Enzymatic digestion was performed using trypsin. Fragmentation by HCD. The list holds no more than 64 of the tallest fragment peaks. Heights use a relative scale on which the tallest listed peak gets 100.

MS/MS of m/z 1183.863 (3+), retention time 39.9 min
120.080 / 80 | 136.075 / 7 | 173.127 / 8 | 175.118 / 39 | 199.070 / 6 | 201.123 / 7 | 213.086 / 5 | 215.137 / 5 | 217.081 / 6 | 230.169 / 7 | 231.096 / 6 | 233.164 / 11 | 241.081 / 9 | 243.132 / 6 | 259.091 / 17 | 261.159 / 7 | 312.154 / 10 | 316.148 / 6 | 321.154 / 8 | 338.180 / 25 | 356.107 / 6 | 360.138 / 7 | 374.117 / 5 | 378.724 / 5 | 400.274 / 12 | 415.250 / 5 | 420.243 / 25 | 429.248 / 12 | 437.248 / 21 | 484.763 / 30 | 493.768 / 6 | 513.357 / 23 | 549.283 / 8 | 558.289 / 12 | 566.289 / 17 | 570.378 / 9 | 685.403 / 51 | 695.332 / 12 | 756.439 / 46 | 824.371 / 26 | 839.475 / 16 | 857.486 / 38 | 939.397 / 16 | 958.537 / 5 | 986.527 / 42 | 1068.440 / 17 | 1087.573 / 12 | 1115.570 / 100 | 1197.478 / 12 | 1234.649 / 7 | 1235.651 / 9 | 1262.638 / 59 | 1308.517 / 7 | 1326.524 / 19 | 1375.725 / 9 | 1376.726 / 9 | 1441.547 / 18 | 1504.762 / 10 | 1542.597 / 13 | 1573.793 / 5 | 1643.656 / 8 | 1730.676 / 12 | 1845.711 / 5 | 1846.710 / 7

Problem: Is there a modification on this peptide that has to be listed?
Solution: Yes, the peptide has a TMT 6/10/11-plex tag on the N-terminus.

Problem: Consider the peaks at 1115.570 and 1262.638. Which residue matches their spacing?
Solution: The distance between the peaks is 147.068, which fits the residue mass of phenylalanine (F), 147.068.

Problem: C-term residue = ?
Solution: That is arginine (R).

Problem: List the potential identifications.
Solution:
  [+229.1629]-GLLGDATEEFIESLDSTTDEEEDEEEVYR - very high, 99%

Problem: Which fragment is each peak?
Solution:
  120.080 imm(F)
  136.075 imm(Y)
  173.127 internal-SL-CO
  175.118 y1
  199.070 internal-ES-H2O
  201.123 internal-SL
  213.086 internal-TE-H2O
  215.137 internal-IE-CO
  217.081 internal-ES
  230.169 cleaved tag
  231.096 internal-TE
  233.164 internal-FI-CO
  241.081 internal-EE-H2O
  243.132 internal-IE
  259.091 internal-EE
  261.159 internal-FI
  316.148 internal-SLD
  321.154 y2-NH3
  338.180 y2
  356.107 internal-DEE-H2O
  360.138 internal-TEE
  374.117 internal-DEE
  400.274 b2
  437.248 y3
  513.357 b3
  566.289 y4
  570.378 b4
  685.403 b5
  695.332 y5
  756.439 b6
  824.371 y6
  839.475 b7-H2O
  857.486 b7
  939.397 y7
  958.537 a8
  986.527 b8
  1068.440 y8
  1087.573 a9
  1115.570 b9
  1197.478 y9
  1234.649 a10
  1235.651 a10 iso1
  1262.638 b10
  1308.517 y10-H2O
  1326.524 y10
  1375.725 b11
  1376.726 b11 iso1
  1441.547 y11
  1504.762 b12
  1542.597 y12
  1573.793 b13-H2O
  1643.656 y13
  1730.676 y14
  1845.711 y15
  1846.710 y15 iso1

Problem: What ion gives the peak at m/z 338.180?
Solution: You are looking at y2 at m/z 338.180, which corresponds to the last 2 residues (YR), charge 1+.

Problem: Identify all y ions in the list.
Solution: y1, y2, y3, y4, y5, y6, y7, y8, y9, y10, y11, y12, y13, y14 and y15.